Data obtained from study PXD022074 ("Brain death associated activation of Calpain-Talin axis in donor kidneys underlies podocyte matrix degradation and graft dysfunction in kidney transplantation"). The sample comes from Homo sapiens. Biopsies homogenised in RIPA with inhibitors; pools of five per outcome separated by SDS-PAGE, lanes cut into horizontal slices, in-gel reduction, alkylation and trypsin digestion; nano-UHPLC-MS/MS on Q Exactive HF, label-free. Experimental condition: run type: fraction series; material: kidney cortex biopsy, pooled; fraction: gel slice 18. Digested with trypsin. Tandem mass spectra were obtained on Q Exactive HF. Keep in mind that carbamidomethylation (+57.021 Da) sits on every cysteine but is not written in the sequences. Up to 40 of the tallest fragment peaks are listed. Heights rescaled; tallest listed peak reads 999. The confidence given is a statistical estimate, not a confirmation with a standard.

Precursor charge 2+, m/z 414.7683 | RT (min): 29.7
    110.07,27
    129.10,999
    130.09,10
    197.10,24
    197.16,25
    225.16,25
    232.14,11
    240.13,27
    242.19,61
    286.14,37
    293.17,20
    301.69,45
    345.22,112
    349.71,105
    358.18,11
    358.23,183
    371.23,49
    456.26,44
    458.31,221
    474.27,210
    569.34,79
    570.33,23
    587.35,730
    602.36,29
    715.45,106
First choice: LKEIGRI (leaning, 80%); alternatively anything else (doubtful, 20%)
Observed mass: 827.522 Da
Annotated peaks:
345.22	y3 +GRI
458.31	y4 +I
587.35	y5 +E
715.45	y6 +K
358.23	y6^2+
242.19	b2 +LK
371.23	b3 +E
569.34	y5-H2O
349.71	y6-NH3^2+
225.16	b2-NH3
456.26	int. EIGR